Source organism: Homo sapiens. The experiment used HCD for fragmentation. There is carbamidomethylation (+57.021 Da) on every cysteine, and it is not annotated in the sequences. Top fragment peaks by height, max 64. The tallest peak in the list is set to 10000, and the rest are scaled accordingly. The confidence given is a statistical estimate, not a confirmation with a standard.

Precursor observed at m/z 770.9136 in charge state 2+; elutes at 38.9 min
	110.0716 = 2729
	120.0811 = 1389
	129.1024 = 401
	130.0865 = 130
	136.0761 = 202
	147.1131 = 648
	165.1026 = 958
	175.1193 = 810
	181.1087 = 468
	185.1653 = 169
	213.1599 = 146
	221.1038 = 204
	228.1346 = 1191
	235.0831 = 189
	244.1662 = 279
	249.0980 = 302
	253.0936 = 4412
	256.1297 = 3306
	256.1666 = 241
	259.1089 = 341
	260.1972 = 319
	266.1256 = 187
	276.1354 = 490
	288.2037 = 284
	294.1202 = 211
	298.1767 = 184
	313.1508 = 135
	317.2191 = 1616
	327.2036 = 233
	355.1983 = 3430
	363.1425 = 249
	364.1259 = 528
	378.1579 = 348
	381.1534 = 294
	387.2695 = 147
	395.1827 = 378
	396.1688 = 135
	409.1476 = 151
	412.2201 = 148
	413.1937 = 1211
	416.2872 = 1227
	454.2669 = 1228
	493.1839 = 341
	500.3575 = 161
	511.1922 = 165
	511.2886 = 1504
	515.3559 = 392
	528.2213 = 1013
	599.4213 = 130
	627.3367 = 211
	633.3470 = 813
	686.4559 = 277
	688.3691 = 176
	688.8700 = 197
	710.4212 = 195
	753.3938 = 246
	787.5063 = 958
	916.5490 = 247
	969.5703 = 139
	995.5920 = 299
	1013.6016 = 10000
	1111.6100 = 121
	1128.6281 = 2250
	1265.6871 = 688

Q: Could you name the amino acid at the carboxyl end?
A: Arginine [R].

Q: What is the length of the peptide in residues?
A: It has 13 residues.

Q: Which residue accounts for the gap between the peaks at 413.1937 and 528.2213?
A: Here the gap is 115.0276, a match for aspartate (D) with its residue mass of 115.0269.

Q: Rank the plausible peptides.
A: FQHDPETSVLVLR
Confidence in the match: very high

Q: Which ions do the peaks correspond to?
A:
| m/z | ion |
|---|---|
| 110.0716 | imm(H) |
| 120.0811 | imm(F) |
| 175.1193 | y1+ |
| 185.1653 | int VL-CO |
| 213.1599 | int VL |
| 253.0936 | int HD |
| 259.1089 | b2-NH3+ |
| 266.1256 | int QH |
| 276.1354 | b2+ |
| 288.2037 | y2+ |
| 381.1534 | int QHD |
| 387.2695 | y3+ |
| 395.1827 | b3-H2O+ |
| 396.1688 | b3-NH3+ |
| 413.1937 | b3+ |
| 500.3575 | y4+ |
| 511.1922 | b4-NH3+ |
| 528.2213 | b4+ |
| 599.4213 | y5+ |
| 627.3367 | int PETSVL |
| 633.3470 | y11++ |
| 686.4559 | y6+ |
| 688.3691 | y12-H2O++ |
| 688.8700 | y12-NH3++ |
| 787.5063 | y7+ |
| 916.5490 | y8+ |
| 995.5920 | y9-H2O+ |
| 1013.6016 | y9+ |
| 1111.6100 | y10-NH3+ |
| 1128.6281 | y10+ |
| 1265.6871 | y11+ |

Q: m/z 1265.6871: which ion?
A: At m/z 1265.6871 the ion is y11+, which denotes the last 11 residues (HDPETSVLVLR), charge 1+.

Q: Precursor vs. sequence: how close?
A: Error +5.3 ppm vs. calculated m/z 770.9095.

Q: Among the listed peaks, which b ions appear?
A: b2, b3 and b4.